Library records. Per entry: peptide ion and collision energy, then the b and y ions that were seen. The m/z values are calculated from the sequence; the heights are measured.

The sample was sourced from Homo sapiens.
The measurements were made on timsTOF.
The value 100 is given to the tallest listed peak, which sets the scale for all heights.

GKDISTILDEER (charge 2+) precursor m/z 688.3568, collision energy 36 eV
301.151 93 b(3)
304.162 29 y(2)
414.235 42 b(4)
433.204 85 y(3)
501.267 83 b(5)
548.231 94 y(4)
602.314 57 b(6)
661.315 52 y(5)
715.398 50 b(7)
774.399 50 y(6)
828.483 43 b(8)
875.447 83 y(7)
962.479 100 y(8)
1075.563 78 y(9)
1190.590 87 y(10)
1201.595 36 b(11)

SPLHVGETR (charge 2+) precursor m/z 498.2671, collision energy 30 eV
298.176 38 b(3)
405.209 53 y(3)
435.235 45 b(4)
462.231 100 y(4)
534.303 57 b(5)
561.299 93 y(5)
698.358 73 y(6)
811.442 21 y(7)

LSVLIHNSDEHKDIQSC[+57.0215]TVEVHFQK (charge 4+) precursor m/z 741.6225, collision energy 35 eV
201.123 47 b(2)
275.171 50 y(2)
300.192 39 b(3)
394.208 73 y(6)^2+
413.276 95 b(4)
422.240 82 y(3)
494.267 43 y(8)^2+
559.299 81 y(4)
617.798 73 y(10)^2+
658.367 93 y(5)
663.419 73 b(6)
744.876 41 b(13)^2+
777.462 41 b(7)
787.410 47 y(6)
795.883 66 y(13)^2+
801.418 70 b(14)^2+
865.447 64 b(15)^2+
886.478 61 y(7)
908.963 79 b(16)^2+
928.460 64 y(15)^2+
979.521 66 b(9)
987.526 100 y(8)
988.978 52 b(17)^2+
992.981 36 y(16)^2+
1039.502 39 b(18)^2+
1089.036 90 b(19)^2+
1094.010 41 y(18)^2+
1108.563 25 b(10)
1147.556 43 y(9)
1151.032 40 y(19)^2+
1219.561 37 y(20)^2+

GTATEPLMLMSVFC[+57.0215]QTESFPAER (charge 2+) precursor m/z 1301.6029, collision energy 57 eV
460.204 44 b(5)
472.251 100 y(4)
619.320 42 y(5)
706.352 49 y(6)
801.381 36 b(8)
914.465 47 b(9)
936.442 32 y(8)
1045.506 46 b(10)
1064.501 7 y(9)
1132.538 16 b(11)
1224.531 36 y(10)
1231.606 28 b(12)
1371.600 7 y(11)